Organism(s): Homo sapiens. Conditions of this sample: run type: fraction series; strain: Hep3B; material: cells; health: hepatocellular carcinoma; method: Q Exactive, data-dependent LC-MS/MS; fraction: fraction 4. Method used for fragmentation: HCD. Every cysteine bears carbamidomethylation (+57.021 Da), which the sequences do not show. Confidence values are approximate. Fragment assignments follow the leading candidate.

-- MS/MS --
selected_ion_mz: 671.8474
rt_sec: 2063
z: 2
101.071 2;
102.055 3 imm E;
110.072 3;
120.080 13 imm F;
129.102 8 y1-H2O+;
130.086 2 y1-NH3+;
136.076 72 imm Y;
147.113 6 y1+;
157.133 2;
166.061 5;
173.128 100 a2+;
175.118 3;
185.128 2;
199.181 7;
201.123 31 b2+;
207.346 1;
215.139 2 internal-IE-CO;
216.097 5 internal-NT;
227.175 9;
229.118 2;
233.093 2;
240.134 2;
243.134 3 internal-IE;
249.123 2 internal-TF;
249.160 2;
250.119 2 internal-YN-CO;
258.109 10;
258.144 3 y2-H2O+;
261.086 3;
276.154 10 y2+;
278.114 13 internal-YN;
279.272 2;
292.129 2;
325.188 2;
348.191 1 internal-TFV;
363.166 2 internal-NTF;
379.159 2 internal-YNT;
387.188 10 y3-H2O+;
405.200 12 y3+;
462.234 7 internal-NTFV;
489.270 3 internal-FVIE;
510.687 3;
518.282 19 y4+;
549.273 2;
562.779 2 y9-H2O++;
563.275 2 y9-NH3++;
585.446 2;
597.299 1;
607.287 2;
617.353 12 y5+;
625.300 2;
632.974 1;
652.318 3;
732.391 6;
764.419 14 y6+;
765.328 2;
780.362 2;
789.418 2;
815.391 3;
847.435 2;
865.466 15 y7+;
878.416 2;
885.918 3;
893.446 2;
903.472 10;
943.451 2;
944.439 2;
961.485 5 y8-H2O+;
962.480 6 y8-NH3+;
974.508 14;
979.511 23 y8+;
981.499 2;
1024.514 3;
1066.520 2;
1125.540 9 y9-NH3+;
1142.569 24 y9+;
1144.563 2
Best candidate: SLYNTFVIEEK (firm, 99%)
PTMs: none
Formula: C62H95N13O20
Precursor mass error: -1.0 ppm
Explained intensity: 76%
Backbone bonds with an ion: 9 of 10
Source protein: CAAX prenyl protease 1 homolog (ZMPSTE24, O75844)
Taxon: Homo sapiens
Order not shown by the fragments: S1-L2